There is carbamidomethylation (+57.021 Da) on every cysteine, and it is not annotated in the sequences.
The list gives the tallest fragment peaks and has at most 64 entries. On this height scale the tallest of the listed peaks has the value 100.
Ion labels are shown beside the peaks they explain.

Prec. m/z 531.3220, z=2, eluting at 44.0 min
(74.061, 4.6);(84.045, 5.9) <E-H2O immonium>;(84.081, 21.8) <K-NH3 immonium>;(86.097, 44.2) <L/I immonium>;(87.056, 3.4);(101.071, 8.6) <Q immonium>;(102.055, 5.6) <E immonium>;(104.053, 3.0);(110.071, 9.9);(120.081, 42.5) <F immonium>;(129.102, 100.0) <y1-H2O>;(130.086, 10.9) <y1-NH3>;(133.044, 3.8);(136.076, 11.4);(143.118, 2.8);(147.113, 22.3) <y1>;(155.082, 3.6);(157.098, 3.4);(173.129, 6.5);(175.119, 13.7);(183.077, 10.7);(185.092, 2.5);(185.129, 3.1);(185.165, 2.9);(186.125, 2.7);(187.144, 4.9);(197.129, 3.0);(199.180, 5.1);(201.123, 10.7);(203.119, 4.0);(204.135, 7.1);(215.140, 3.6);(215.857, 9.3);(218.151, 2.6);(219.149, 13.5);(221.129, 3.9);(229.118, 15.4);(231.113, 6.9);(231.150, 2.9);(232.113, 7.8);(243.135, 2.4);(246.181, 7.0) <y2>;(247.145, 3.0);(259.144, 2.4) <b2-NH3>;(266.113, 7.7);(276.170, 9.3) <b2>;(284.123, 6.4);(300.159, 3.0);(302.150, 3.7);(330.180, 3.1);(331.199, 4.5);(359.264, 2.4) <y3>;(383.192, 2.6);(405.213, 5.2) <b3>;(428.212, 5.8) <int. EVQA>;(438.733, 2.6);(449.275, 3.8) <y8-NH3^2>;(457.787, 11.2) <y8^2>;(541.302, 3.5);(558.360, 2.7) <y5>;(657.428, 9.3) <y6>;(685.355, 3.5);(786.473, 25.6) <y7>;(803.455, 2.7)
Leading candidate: FKEVQALVK [99%]
Elemental formula: C50H84N12O13 | Mass error: +1.3 ppm | Intensity explained: 59% | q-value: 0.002 | Neutral mass: 1060.629 Da | Specificity: one end was not made by the enzyme

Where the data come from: Proteolysis: trypsin. Spectra were recorded on Q Exactive HF-X using HCD fragmentation.